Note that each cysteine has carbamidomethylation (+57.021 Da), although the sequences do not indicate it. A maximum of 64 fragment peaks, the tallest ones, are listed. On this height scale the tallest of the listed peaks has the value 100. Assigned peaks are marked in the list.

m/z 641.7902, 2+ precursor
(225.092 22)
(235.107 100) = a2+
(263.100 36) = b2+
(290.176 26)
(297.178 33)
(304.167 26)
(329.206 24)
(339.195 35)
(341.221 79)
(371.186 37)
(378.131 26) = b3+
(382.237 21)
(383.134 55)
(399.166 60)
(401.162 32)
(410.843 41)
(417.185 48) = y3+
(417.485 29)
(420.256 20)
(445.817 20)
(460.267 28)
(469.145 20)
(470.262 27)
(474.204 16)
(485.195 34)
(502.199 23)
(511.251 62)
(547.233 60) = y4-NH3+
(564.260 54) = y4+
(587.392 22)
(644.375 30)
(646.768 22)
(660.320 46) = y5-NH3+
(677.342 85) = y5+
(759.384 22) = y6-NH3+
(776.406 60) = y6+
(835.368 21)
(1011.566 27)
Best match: DFDEVLFNHF - 0.99
Chemical formula: C61H79N13O18 | Calculated monoisotopic mass: 1281.5666 Da | Precursor mass error: -0.6 ppm | Cleavages seen: 6 of 9 | Specificity: one end was not made by the enzyme

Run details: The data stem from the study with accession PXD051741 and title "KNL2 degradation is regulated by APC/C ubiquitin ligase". This sample is of Arabidopsis thaliana origin. Experimental condition: extract: IgG bead affinity purification, in-gel tryptic digest. Enzymatic digestion was performed using trypsin. The instrument used was maXis.